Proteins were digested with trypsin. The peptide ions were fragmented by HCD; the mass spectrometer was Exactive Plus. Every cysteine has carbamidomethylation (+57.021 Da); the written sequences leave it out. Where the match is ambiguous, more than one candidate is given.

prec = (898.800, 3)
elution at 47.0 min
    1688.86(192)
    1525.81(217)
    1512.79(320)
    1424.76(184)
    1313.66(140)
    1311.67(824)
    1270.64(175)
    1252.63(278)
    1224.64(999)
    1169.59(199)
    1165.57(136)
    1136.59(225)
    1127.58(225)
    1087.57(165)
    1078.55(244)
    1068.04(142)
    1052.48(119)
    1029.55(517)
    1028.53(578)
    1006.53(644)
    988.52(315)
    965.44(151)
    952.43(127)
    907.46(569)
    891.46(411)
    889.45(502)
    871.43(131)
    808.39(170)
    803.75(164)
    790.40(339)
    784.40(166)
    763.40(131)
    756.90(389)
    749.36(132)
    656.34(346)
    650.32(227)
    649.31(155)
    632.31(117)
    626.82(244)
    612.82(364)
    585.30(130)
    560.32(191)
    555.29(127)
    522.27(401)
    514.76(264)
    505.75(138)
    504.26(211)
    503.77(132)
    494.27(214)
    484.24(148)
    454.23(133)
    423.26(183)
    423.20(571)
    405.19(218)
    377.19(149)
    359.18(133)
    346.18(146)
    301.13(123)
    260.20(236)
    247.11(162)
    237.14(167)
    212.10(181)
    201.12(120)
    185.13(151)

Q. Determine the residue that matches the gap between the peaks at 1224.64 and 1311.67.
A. Taking the difference yields 87.03, in agreement with serine (S), residue mass 87.03.

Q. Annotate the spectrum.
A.
260.20	y2 +LK
423.26	y3 +Y
560.32	y4 +H
790.40	y6 +TE
891.46	y7 +T
514.76	y8++ +H
1127.58	y9 +V
1224.64	y10 +P
612.82	y10++
1311.67	y11 +S
656.34	y11++
1424.76	y12 +I
1525.81	y13 +T
763.40	y13++
1688.86	y14 +Y
803.75	y21+++
423.20	b4
212.10	b4++
522.27	b5 +V
650.32	b6 +Q
808.39	b8 +GT
907.46	b9 +V
454.23	b9++
1006.53	b10 +V
503.77	b10++
1169.59	b11 +Y
585.30	b11++
1270.64	b12 +T
1068.04	b20++
505.75	y8-H2O++
555.29	y9-H2O++
1078.55	y19-NH3++
405.19	b4-H2O
504.26	b5-H2O
632.31	b6-H2O
889.45	b9-H2O
988.52	b10-H2O
1252.63	b12-H2O
626.82	b12-H2O++
494.27	a5
201.12	int TV
237.14	int VH
301.13	int HY

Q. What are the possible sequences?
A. EGVHVQGTVVYTISPVHTTEHYLK [firm, 99%]